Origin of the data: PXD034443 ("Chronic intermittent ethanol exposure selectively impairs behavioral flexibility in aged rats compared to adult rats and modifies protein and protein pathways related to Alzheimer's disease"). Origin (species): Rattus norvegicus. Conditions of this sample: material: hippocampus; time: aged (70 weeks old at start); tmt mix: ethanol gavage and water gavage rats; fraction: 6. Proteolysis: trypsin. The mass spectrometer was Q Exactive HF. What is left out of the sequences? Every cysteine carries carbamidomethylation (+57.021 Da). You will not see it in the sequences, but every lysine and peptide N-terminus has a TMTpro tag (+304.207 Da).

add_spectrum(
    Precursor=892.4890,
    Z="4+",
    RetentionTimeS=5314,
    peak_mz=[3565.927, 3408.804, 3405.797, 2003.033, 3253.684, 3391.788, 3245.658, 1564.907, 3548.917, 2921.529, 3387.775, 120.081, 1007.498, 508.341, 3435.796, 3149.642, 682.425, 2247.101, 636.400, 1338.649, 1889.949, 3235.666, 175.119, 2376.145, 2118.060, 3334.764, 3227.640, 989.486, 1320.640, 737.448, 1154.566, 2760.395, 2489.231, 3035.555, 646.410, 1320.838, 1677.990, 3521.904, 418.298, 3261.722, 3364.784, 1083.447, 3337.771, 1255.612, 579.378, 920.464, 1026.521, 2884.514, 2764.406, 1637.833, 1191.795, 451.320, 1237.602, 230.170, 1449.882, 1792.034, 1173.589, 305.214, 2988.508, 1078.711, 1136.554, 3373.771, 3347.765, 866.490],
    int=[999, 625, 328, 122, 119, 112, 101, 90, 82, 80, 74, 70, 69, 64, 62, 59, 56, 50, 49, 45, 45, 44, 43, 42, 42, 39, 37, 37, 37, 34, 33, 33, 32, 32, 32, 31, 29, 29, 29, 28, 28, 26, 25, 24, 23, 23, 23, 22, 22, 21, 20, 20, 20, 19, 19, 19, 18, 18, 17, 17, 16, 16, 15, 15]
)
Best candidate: IIDKLEEDINSSMTNSTAASRPPVTLR
Probability correct: 90%
Mods: only the fixed ones
Chemical formula: C140[13C]14H262N38[15N]4O51S
Theoretical neutral mass: 3565.9271 Da
Precursor mass error: -0.1 ppm
Intensity explained: 20%
Bond coverage: 11 of 26
Source protein: Poly(rC) binding protein 1 (Pcbp1, A0A8I6AH91)
Position in protein: 75-101
Protein's organism: Rattus norvegicus
Order not shown by the fragments: I2-D3, S11-R21, P22-L26
Identified fragments: 175.119: y1 | 305.214: cleaved tag | 418.298: b1 | 646.410: b3 | 682.425: y6 | 1078.711: b4 | 1191.795: b5 | 1320.838: b6 | 1449.882: b7 | 1564.907: b8 | 1677.990: b9 | 1792.034: b10 | 1889.949: y18 | 2003.033: y19 | 2118.060: y20 | 2247.101: y21 | 2376.145: y22 | 2489.231: y23 | 2921.529: y24 | 3149.642: y26 | 3261.722: b25-H2O